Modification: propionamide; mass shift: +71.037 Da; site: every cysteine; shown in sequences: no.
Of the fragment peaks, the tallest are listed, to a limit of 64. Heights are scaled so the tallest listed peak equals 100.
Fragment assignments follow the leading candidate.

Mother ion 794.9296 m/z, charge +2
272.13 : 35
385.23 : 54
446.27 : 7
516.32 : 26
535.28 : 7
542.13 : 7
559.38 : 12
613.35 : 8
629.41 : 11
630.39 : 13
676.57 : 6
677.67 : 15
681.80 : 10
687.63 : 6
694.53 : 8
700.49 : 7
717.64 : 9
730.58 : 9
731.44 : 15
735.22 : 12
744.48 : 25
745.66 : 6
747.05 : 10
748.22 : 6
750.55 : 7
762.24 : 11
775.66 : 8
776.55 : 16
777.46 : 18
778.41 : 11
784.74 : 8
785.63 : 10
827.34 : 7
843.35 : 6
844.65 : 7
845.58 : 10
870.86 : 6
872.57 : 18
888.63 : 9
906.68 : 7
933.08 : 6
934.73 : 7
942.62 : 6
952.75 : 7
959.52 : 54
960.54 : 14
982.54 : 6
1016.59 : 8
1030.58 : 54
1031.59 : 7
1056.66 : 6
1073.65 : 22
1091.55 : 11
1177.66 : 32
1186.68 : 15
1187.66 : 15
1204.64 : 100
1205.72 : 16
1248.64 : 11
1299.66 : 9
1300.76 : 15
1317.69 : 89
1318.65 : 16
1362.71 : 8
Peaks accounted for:
272.13 y2
385.23 y3
516.32 y4
559.38 b5
613.35 b6-NH3
629.41 y5
630.39 b6
681.80 y12^2
700.49 b7-NH3
744.48 y6
745.66 y6 isotope
827.34 b8-H2O
845.58 b8
872.57 y7
959.52 y8
960.54 b9
1030.58 y9
1031.59 y9 isotope
1056.66 b10-NH3
1073.65 b10
1177.66 y10
1186.68 b11-H2O
1204.64 b11
1205.72 b11 isotope
1248.64 y11
1299.66 b12-H2O
1300.76 b12-NH3
1317.69 b12
1318.65 b12 isotope
1362.71 y12
Ranking:
1. LINAFASQDLMLPR, 99%
PTMs: none
Formula: C71H117N19O20S
Mass error: +0.2 ppm
Intensity explained: 70%
Bond coverage: 11 of 13
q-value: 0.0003

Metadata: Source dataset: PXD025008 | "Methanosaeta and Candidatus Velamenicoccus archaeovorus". Sample conditions: run type: fraction series; organism: Methanosaeta and Candidatus Velamenicoccus archaeovorus (enrichment culture); material: cells; medium: methanogenic medium with limonene as carbon source; extract: 10 000 S pellet (10kS cells); fraction: gel slice 10. The proteins had been digested by trypsin. Instrument used: LTQ Orbitrap Velos. Fragmentation used: CID. Expect fragment mass errors of up to 0.5 m/z.